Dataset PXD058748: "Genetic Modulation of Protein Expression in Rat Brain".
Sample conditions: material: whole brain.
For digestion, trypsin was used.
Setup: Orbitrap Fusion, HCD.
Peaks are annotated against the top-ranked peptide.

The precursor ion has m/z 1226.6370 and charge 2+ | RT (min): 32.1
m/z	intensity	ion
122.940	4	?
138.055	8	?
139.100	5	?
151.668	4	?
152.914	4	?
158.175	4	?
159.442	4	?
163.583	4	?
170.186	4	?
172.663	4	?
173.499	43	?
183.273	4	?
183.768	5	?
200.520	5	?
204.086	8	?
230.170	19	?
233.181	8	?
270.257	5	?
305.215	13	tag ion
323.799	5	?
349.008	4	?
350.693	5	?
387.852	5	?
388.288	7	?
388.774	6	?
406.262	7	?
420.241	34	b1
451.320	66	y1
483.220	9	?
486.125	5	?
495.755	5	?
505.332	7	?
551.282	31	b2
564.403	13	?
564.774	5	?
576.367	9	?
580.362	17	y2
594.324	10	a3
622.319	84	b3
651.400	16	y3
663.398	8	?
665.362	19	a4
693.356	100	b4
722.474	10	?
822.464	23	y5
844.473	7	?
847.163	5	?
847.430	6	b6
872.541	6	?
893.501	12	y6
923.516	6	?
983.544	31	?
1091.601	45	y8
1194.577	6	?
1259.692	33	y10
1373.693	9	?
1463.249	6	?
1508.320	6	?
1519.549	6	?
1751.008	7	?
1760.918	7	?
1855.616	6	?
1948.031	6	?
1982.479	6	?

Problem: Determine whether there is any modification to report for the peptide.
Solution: Yes, as follows: a TMTpro tag on the N-terminus and a TMTpro tag on K20.

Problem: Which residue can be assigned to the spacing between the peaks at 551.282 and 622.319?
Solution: A gap of 71.037 fits alanine (A), residue mass 71.037.

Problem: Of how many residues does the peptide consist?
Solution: A total of 20 residues.

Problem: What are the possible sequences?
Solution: (+304.21)-DMAAPGTSSAPAPTAGNAEK(+304.21) [0.99]

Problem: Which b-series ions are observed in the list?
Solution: b1, b2, b3, b4 and b6.

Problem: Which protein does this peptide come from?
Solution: Probable ATP-dependent RNA helicase DDX46 (Ddx46, Q62780), residues 829 to 848.

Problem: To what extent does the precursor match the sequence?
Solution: Calculated m/z 1226.6353 implies an error of +1.4 ppm.